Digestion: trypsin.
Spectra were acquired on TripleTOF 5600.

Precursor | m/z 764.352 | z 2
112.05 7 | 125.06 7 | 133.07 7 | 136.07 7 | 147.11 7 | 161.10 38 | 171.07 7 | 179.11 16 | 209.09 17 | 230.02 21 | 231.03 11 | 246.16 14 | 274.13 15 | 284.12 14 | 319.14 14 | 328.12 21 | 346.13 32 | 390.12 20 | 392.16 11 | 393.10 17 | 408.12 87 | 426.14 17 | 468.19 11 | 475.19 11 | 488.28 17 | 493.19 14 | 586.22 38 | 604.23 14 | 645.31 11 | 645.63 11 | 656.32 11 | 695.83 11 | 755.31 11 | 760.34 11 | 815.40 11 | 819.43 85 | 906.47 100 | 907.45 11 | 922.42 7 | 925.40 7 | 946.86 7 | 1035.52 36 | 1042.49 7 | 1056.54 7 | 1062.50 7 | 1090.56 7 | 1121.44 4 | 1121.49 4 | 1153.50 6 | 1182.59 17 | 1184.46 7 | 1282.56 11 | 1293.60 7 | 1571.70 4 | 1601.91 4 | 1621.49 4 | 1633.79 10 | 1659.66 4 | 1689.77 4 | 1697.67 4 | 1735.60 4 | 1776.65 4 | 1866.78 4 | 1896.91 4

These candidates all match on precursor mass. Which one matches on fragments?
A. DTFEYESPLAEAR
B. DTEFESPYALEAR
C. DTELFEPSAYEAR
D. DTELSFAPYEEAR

It is B, DTEFESPYALEAR. The matched b and y ions number 6 for A, 11 for B, 7 for C and 6 for D.

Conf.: 99%
Peak labels:
246.16: y2
328.12: b3-H2O
346.13: b3
475.19: b4-H2O
488.28: y4
493.19: b4
604.23: b5-H2O
656.32: y11++
819.43: y7
906.47: y8
1035.52: y9
1153.50: b10
1182.59: y10
1282.56: b11
1293.60: y11-H2O